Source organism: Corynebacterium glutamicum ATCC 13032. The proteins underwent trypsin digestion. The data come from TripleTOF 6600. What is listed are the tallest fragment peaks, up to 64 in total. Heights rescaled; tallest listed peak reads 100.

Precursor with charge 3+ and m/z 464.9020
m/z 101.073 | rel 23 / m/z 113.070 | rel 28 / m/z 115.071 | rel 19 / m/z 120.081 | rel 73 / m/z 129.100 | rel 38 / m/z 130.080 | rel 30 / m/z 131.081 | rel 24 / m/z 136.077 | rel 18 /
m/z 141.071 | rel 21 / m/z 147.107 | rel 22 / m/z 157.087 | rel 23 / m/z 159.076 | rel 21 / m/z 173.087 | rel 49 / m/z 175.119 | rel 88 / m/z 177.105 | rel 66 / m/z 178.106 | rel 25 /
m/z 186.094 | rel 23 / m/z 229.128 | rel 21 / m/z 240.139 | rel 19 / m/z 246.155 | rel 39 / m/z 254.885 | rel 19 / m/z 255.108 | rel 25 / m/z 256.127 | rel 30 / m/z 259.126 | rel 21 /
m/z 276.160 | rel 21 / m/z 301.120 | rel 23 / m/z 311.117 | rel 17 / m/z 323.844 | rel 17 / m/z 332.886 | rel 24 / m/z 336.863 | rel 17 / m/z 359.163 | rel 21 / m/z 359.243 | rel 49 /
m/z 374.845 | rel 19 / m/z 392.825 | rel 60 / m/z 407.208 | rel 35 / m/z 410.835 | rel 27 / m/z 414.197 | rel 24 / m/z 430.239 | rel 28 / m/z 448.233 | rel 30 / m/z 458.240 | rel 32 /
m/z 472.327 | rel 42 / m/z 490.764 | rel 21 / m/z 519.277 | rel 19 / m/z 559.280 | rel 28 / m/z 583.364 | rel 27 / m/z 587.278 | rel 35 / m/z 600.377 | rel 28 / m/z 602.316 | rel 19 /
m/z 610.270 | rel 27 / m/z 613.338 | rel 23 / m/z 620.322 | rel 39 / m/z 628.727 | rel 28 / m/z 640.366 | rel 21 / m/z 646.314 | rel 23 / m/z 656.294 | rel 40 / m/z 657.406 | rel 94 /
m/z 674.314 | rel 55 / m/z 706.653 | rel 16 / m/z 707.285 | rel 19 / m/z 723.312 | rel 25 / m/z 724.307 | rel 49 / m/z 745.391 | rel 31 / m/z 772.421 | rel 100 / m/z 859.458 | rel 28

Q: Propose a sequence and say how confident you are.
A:
  DRSVESVTATAEK [99%]

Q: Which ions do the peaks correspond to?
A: 276.160 = y_2+, 448.233 = y_4+, 519.277 = y_5+, 620.322 = y_6+, 359.163 = b_3+, 458.240 = b_4+, 587.278 = b_5+, 674.314 = b_6+, 559.280 = b_11++, 259.126 = y_2-NH3+, 602.316 = y_6-H2O+, 255.108 = b_2-NH3+, 656.294 = b_6-H2O+, 430.239 = a_4+, 646.314 = a_6+
Probable second peptide in the scan: ASDGQLIAR (2+), giving 159.076 = b_2+, 175.119 = y_1+, 246.155 = y_2+, 359.243 = y_3+, 472.327 = y_4+, 657.406 = y_6+, 859.458 = y_8+